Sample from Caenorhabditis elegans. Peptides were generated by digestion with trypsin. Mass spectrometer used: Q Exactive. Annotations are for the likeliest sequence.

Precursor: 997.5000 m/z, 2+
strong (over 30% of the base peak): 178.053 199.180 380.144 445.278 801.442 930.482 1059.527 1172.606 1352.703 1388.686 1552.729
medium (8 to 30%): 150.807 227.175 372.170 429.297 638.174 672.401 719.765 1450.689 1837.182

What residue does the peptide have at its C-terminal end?
K (lysine).

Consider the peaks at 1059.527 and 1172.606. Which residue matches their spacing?
They sit 113.079 apart, and that matches leucine or isoleucine (L/I) (residue mass 113.084).

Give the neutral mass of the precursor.
1992.985 Da = 2 × (m/z − 1.00728).

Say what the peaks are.
445.278 y4+
1388.686 y12+
199.180 a2+
380.144 int SEY
1059.527 y9+
1172.606 y10+
930.482 y8+
801.442 y7+
672.401 y6+
227.175 b2+

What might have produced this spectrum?
LISEYSELEEENIGLQK (almost certain, 99%)

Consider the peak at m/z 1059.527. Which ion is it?
m/z 1059.527: y9+, the last 9 residues (EEENIGLQK), charge 1+.

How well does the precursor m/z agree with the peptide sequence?
We calculate m/z 997.5019, so the error is -1.9 ppm.